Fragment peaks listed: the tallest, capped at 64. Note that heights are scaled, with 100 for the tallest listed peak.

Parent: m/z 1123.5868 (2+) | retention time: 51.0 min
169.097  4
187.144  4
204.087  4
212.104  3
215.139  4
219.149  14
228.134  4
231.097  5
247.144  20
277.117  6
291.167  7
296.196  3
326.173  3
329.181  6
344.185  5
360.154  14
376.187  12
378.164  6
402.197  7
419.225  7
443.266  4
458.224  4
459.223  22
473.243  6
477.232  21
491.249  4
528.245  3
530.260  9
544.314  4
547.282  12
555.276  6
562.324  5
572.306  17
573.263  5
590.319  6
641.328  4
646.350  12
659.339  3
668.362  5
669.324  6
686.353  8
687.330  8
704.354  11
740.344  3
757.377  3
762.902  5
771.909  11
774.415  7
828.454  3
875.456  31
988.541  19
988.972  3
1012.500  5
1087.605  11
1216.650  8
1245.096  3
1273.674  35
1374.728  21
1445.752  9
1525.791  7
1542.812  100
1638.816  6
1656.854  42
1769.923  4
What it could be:
1. VFETINPATGEVITQVQQGSK (confident)
PTMs: none
Calculated monoisotopic mass: 2245.1590 Da
Explained intensity: 89%
Bond coverage: 17 of 20
Species: Diaphorina citri
Measured neutral mass: 2245.159 Da
Order not fixed by the main ion series: V1-F2, G19-K21
Fragment annotation:
* 169.10 = int(PA)
* 187.14 = int(TI-CO)
* 212.10 = int(NP)
* 215.14 = int(TI)
* 219.15 = a2
* 228.13 = int(IN)
* 231.10 = int(ET)
* 247.14 = b2
* 277.12 = int(FE)
* 291.17 = y3
* 329.18 = int(TIN)
* 360.15 = int(FET-H2O)
* 376.19 = b3
* 378.16 = int(FET)
* 402.20 = y4-NH3
* 419.23 = y4
* 458.22 = int(ETIN)
* 459.22 = b4-H2O
* 477.23 = b4
* 491.25 = int(FETI)
* 530.26 = y5-NH3
* 544.31 = y10++
* 547.28 = y5
* 555.28 = int(PATGEV)
* 562.32 = a5
* 572.31 = b5-H2O
* 590.32 = b5
* 646.35 = y6
* 686.35 = b6-H2O
* 687.33 = b6-NH3
* 704.35 = b6
* 757.38 = y7-NH3
* 762.90 = y15-H2O++
* 771.91 = y15++
* 774.42 = y7
* 875.46 = y8
* 988.54 = y9
* 1012.50 = b10-H2O
* 1087.61 = y10
* 1216.65 = y11
* 1273.67 = y12
* 1374.73 = y13
* 1445.75 = y14
* 1525.79 = y15-NH3
* 1542.81 = y15
* 1656.85 = y16
* 1769.92 = y17

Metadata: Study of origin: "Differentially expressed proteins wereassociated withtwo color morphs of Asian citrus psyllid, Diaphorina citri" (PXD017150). Taxon: Diaphorina citri. Peptides were generated by digestion with trypsin. The peptides were measured on Q Exactive.